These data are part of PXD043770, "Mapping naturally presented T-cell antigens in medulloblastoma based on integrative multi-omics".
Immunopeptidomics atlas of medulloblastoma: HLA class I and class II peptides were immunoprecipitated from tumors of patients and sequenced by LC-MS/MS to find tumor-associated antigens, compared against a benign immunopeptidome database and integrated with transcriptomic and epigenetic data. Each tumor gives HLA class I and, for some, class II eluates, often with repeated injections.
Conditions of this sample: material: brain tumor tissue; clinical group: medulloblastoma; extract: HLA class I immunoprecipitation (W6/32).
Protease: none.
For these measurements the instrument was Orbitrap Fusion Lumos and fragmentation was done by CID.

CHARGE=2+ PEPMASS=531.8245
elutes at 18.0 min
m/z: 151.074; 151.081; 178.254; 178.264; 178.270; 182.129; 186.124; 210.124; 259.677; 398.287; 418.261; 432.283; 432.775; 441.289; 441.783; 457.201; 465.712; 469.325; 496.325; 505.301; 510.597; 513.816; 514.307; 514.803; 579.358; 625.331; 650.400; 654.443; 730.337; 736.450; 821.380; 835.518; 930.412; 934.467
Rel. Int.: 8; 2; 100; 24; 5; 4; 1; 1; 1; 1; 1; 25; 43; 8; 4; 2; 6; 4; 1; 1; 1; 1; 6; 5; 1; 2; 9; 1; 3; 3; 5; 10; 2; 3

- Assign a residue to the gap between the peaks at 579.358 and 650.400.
  Measured gap 71.042 versus residue mass 71.037: a match to alanine (A).

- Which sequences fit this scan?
  QVGKARLKY 0.99

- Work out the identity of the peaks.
  210.12 (b2-H2O), 398.29 (int RLK), 418.26 (y7(2+)), 432.28 (b8-H2O(2+)), 432.78 (b8-NH3(2+)), 441.29 (b8(2+)), 469.33 (int KARL), 579.36 (y4), 650.40 (y5), 736.45 (b7-NH3), 835.52 (y7)

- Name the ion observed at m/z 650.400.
  For m/z 650.400, the assignment is y5: the last 5 residues (ARLKY), charge 1+.